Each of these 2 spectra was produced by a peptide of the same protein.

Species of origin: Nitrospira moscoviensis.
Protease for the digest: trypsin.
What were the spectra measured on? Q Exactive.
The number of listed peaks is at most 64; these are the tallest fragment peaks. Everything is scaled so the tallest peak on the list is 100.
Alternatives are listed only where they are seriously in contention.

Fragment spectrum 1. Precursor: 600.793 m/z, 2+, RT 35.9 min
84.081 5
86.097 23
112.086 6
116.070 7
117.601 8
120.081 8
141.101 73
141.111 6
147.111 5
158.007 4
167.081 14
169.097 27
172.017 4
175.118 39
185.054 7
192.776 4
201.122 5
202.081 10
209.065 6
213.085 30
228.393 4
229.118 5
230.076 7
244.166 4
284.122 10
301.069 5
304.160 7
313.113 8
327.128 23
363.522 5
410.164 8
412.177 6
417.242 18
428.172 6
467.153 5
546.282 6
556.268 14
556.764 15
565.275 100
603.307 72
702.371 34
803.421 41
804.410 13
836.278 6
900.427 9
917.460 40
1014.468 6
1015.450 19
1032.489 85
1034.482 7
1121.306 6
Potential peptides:
* APN[Deamidated]NTVGELER (0.99)
Identified fragments: y10 2+ at 565.275 | y9 at 1032.489 | a2 at 141.101 | y5 at 603.307 | y7 at 803.421 | y8 at 917.460 | y1 at 175.118 | y6 at 702.371 | internal PN[Deamidated] at 213.085 | b2 at 169.097 | imm L/I at 86.097 | internal PN[Deamidated]N at 327.128 | y9-NH3 at 1015.450 | y3 at 417.242 | y10-NH3 2+ at 556.764 | y10-H2O 2+ at 556.268 | internal N[Deamidated]N-CO at 202.081 | b3 at 284.122 | y8-NH3 at 900.427 | y2 at 304.160 | internal N[Deamidated]N at 230.076 | y9-H2O at 1014.468 | y4 at 546.282 | imm R-NH3 at 112.086 | internal PN[Deamidated]NT at 428.172 | internal TV at 201.122

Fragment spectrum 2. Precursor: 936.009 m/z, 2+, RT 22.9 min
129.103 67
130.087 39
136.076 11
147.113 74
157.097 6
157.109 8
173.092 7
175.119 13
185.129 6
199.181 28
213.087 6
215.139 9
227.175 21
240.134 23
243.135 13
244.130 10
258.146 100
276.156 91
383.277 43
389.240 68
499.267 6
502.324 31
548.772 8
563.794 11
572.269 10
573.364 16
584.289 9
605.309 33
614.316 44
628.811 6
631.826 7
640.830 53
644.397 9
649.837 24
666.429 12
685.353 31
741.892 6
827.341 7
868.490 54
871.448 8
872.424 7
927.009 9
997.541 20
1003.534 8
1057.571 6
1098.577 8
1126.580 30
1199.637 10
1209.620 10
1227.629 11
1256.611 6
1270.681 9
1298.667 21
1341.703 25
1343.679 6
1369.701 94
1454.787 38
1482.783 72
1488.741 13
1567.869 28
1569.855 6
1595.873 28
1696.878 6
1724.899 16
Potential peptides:
* IIRPSVSDEETAALIEK (0.99)
Identified fragments: y2-H2O at 258.146 | b13 at 1369.701 | y2 at 276.156 | y1 at 147.113 | b14 at 1482.783 | y3 at 389.240 | y1-H2O at 129.103 | b8 at 868.490 | b12-H2O 2+ at 640.830 | b11 2+ at 614.316 | b3 at 383.277 | y1-NH3 at 130.087 | a14 at 1454.787 | b11-H2O 2+ at 605.309 | y4 at 502.324 | b13 2+ at 685.353 | b10 at 1126.580 | b15 at 1595.873 | a2 at 199.181 | a15 at 1567.869 | a13 at 1341.703 | b12 2+ at 649.837 | b2 at 227.175 | b12 at 1298.667 | b9 at 997.541 | b16 at 1724.899 | y5 at 573.364 | internal IE at 243.135 | y14 at 1488.741 | b6 at 666.429 | b11 at 1227.629 | b10 2+ at 563.794 | a11 at 1199.637 | b11-H2O at 1209.620 | internal TAA at 244.130 | y6 at 644.397 | precursor-H2O 2+ at 927.009 | internal IE-CO at 215.139 | a10 at 1098.577 | y9 at 1003.534 | internal TA at 173.092 | internal AL at 185.129 | b9 2+ at 499.267 | b14 2+ at 741.892

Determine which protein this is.
Small ribosomal subunit protein bS6 (rpsF, A0A0K2G8Z5).

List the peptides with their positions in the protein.
IIRPSVSDEETAALIEK (9-25), APNNTVGELER (67-77).

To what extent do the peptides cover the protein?
Coverage = 28/115 residues = 24%.